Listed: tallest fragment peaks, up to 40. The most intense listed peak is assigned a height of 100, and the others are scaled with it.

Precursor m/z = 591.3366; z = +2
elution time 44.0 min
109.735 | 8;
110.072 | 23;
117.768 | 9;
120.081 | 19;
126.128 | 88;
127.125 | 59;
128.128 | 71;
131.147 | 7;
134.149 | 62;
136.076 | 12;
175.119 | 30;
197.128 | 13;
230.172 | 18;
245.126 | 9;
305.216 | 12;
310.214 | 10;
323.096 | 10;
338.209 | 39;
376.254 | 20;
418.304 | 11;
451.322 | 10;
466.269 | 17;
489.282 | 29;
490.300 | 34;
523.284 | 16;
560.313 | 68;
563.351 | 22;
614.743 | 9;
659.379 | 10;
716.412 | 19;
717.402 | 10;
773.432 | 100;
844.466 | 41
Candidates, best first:
1) Q[Ammonia-loss]LLAGGVAGAVSR - 0.70
2) something unlisted - 0.30
Neutral mass: 1180.659 Da
Fragment ions: [(175.119, "y1"), (197.128, "a2"), (245.126, "y2-17"), (310.214, "a3"), (338.209, "b3"), (466.269, "b5"), (489.282, "y5"), (523.284, "b6"), (560.313, "y6"), (659.379, "y7"), (716.412, "y8"), (773.432, "y9"), (844.466, "y10")]

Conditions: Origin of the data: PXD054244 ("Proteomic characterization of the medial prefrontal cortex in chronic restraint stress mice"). Species: Mus musculus. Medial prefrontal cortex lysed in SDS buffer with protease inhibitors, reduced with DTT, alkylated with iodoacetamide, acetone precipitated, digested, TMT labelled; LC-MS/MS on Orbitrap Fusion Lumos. The sample: material: medial prefrontal cortex. Digestion protease: trypsin. Instrument for these spectra: Orbitrap Fusion Lumos.